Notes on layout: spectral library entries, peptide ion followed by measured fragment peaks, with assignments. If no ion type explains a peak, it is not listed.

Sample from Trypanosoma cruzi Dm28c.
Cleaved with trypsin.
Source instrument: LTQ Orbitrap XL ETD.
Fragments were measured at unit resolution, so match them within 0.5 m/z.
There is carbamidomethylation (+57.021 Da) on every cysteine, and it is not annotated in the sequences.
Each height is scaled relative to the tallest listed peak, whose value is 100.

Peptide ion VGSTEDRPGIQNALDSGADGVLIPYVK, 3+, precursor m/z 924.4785
506.33|94 "y4"
507.35|29 "y4 iso1"
619.46|17 "y5"
663.56|20 "b13^2"
719.94|6 "b14^2"
732.51|27 "y6"
733.59|9 "y6 iso1"
745.34|18 "b7"
759.66|4 "y15^2"
777.63|11 "b15^2"
821.01|9 "b16^2"
831.63|7 "y7"
840.62|9 "b17-18^2"
880.60|5 "y17^2"
885.22|16 "b18^2"
888.58|18 "y8"
933.55|30 "b19-18^2"
942.60|7 "b19^2"
965.71|4 "y19^2"
971.19|10 "b20^2"
1003.60|25 "y9"
1004.68|12 "y9 iso1"
1011.59|18 "b21-18^2"
1014.46|11 "y20^2"
1020.84|21 "b21^2"
1074.70|8 "y10"
1077.17|37 "b22^2"
1092.26|5 "y21^2"
1124.82|29 "b23-18^2"
1131.69|18 "y11"
1132.60|7 "y11 iso1"
1133.74|100 "b23^2"
1140.63|5 "b11"
1141.67|4 "b11 iso1"
1218.64|16 "y12"
1219.64|11 "y12 iso1"
1333.68|18 "y13"
1334.70|8 "y13 iso1"
1438.72|5 "b14"
1553.73|5 "b15"
Assignment confidence: 0.99